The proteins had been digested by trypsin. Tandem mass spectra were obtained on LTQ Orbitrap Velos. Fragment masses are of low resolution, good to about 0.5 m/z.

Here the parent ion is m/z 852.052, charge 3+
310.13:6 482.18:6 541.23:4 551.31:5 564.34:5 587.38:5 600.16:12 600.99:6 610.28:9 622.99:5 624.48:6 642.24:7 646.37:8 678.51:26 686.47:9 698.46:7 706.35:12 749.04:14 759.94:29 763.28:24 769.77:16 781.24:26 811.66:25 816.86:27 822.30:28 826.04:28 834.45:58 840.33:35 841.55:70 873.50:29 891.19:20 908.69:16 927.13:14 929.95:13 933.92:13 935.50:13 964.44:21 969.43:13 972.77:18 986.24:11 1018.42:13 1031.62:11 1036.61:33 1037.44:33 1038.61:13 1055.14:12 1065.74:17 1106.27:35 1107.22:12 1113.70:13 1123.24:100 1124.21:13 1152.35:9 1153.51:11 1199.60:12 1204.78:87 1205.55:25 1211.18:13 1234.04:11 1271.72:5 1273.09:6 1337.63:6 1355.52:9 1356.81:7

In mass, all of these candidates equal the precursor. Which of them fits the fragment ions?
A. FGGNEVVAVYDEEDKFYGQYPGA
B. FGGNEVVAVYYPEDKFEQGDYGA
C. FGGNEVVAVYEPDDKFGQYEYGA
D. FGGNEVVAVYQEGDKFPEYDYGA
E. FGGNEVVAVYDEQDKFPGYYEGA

Candidate B: FGGNEVVAVYYPEDKFEQGDYGA. Match counts for b and y ions: 6 for A, 17 for B, 10 for C, 9 for D and 8 for E.

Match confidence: 0.99
Matched peaks: y3 310.13, y5 482.18, y6 610.28, y12 1355.52, y12++ 678.51, y13++ 759.94, y14++ 841.55, y15++ 891.19, b9 873.50, b10 1036.61, b11 1199.60, b11++ 600.16, b16++ 908.69, b17++ 972.77, b19++ 1065.74, b20++ 1123.24, b21++ 1204.78, y12-H2O 1337.63, b6-NH3 587.38, b10-H2O 1018.42, b15-H2O++ 826.04